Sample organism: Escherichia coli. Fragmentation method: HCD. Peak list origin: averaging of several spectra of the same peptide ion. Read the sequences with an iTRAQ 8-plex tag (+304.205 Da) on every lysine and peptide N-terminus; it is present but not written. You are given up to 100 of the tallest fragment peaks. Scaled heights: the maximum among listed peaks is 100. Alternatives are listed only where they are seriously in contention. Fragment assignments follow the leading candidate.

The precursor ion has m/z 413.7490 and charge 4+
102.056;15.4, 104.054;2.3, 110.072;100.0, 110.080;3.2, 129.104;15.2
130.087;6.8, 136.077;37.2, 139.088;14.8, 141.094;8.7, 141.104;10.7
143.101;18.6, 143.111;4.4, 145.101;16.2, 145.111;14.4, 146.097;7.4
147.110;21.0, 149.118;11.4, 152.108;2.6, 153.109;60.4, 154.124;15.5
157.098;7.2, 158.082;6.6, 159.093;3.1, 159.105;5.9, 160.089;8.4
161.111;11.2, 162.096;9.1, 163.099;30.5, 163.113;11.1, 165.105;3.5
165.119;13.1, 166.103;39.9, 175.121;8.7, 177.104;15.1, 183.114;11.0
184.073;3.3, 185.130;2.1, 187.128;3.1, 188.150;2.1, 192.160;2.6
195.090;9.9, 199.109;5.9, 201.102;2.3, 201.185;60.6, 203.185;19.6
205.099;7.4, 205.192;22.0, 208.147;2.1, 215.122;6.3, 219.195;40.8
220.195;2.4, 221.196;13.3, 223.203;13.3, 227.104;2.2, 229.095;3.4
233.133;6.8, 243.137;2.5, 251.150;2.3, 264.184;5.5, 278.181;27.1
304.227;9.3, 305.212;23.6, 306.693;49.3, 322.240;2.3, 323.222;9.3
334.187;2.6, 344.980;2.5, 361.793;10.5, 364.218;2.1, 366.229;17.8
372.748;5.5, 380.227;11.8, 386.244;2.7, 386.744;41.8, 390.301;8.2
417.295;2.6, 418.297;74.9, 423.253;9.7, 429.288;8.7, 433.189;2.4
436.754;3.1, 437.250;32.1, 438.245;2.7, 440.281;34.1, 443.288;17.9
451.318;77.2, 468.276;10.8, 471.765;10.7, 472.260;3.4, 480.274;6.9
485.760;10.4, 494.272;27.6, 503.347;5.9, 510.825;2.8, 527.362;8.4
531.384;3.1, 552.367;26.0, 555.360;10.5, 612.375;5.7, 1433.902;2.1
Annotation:
ion	m/z
y(1)	451.318
y(2)	552.367
b(1)	418.297
b(2)	555.360
b(2)^2	278.181
b(3)	612.375
b(3)^2	306.693
b(4)^2	380.227
b(5)^2	437.250
b(6)^2	494.272
b(6)-NH3^2	485.760
a(1)	390.301
a(2)	527.362
GFNN internal	433.189
immonium H	110.072
whole tag	305.212
Peptide call: LHGFNNLTK
Estimated probability: 99%
Mods: only the fixed ones
Calculated monoisotopic mass: 1650.9667 Da
Share of listed intensity explained: 34%
Bond coverage: 8 of 8
Protein's organism: Escherichia coli
Residues whose order the peaks leave open: none